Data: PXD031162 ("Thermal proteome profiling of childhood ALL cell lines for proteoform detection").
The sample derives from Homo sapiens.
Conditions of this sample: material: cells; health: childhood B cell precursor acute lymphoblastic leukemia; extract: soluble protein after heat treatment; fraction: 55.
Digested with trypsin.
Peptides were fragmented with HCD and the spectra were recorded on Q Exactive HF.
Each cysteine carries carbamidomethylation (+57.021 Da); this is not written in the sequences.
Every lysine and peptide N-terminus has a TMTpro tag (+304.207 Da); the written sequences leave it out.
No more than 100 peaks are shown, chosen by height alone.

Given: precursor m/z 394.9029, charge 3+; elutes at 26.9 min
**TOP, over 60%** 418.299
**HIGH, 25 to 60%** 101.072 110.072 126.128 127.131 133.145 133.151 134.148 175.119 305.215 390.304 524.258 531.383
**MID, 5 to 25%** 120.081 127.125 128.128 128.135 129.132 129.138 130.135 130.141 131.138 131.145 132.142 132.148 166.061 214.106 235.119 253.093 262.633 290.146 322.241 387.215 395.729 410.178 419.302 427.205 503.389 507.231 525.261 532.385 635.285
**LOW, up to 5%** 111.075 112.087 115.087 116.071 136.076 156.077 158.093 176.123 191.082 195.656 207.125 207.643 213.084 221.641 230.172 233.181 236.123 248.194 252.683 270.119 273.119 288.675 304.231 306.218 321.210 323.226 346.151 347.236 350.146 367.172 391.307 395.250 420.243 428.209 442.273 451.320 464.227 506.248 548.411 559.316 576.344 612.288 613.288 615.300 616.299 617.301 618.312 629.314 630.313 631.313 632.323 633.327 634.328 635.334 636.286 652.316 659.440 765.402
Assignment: LLQPHDR - probable; LIQPHDR - unlikely
Monoisotopic mass: 1181.6841 Da | Precursor error: +2.3 ppm | Neutral mass: 1181.687 Da | Residues the ladder does not order: none
Fragment ions, taking the likeliest candidate: 418.299 b1 | 524.258 y4 | 110.072 imm(H) | 175.119 y1 | 531.383 b2 | 133.151 tag reporter | 126.128 tag reporter | 305.215 tag ion | 127.131 tag reporter | 133.145 tag reporter | 134.148 tag reporter | 101.072 imm(Q) | 390.304 a1 | 128.135 tag reporter | 132.148 tag reporter | 127.125 tag reporter | 128.128 tag reporter | 132.142 tag reporter | 129.132 tag reporter | 131.145 tag reporter | 129.138 tag reporter | 427.205 y3 | 419.302 b1 M+1 | 131.138 tag reporter | 525.261 y4 M+1 | 130.141 tag reporter | 235.119 internal PH | 130.135 tag reporter | 290.146 y2 | 635.285 y5-NH3 | 532.385 b2 M+1 | 214.106 y3^2 | 410.178 y3-NH3 | 253.093 internal HD | 507.231 y4-NH3 | 262.633 y4^2 | 503.389 a2 | 765.402 y6 | 391.307 a1 M+1 | 636.286 y5-NH3 M+1 | 158.093 y1-NH3 | 112.087 imm(R-NH3) | 659.440 b3 | 428.209 y3 M+1 | 207.125 internal PH-CO | 306.218 tag ion M+1 | 652.316 y5 | 111.075 imm(H) M+1 | 176.123 y1 M+1 | 350.146 internal PHD | 506.248 y4-H2O | 273.119 y2-NH3 | 236.123 internal PH M+1